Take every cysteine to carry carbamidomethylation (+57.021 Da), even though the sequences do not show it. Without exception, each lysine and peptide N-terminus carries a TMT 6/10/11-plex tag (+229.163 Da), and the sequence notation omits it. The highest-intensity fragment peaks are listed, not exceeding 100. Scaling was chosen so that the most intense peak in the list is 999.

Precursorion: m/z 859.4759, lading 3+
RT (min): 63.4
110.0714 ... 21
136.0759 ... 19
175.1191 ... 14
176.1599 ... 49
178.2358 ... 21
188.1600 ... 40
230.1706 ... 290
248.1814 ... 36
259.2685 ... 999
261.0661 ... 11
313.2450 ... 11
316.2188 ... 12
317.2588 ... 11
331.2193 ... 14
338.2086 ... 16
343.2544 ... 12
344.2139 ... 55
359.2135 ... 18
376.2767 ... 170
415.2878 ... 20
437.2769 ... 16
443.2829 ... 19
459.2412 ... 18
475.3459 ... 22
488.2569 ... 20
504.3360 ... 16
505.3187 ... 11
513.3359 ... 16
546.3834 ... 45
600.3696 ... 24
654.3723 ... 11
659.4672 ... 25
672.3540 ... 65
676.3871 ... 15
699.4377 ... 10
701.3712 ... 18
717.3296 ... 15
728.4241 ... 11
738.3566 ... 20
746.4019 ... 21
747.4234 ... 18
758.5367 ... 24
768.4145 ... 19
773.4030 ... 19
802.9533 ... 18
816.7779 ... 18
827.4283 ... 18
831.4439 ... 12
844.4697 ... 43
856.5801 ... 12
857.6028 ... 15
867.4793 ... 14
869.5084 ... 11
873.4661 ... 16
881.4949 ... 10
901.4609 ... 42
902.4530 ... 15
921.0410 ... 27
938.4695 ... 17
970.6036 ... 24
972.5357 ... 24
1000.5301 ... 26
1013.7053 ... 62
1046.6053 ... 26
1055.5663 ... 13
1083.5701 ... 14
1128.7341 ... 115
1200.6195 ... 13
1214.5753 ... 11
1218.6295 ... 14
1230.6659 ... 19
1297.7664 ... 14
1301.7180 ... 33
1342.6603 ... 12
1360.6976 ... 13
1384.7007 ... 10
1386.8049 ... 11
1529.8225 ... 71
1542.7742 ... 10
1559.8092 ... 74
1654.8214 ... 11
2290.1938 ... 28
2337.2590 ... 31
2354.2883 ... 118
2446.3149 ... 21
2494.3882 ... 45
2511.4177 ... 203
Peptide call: NVNDTQVM(ox)VSDDRVVIAVK
Match confidence: 0.99
Modifications: oxidation on M8
Elemental formula: C104[13C]8H192N28[15N]2O36S
Theoretical neutral mass: 2575.4045 Da
Error: +0.5 ppm
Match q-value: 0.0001
Source protein: Sporulation cortex protein CoxA (coxA, P94446)
Position in protein: 136-154
Organism: Bacillus subtilis
Neutral mass: 2575.406 Da
Residues the ladder does not order: N3-D4, M8-D11
Annotated peaks:
| m/z | ion |
|---|---|
| 376.28 | y1+ |
| 475.35 | y2+ |
| 546.38 | y3+ |
| 659.47 | y4+ |
| 758.54 | y5+ |
| 857.60 | y6+ |
| 1013.71 | y7+ |
| 1128.73 | y8+ |
| 344.21 | b1+ |
| 443.28 | b2+ |
| 672.35 | b4+ |
| 773.40 | b5+ |
| 901.46 | b6+ |
| 1000.53 | b7+ |
| 1083.57 | b8-CH4SO+ |
| 1384.70 | b11-CH4SO+ |
| 316.22 | a1+ |
| 415.29 | a2+ |
| 873.47 | a6+ |
| 972.54 | a7+ |
| 230.17 | tag ion |

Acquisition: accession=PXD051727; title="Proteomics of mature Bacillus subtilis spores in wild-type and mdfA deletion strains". The analysed material came from Bacillus subtilis PY79. Sample conditions: strain: PY79; material: mature spores; extract: high pH reversed-phase peptide fraction; fraction: 3. Digest: trypsin. Analysis was carried out on Orbitrap Fusion.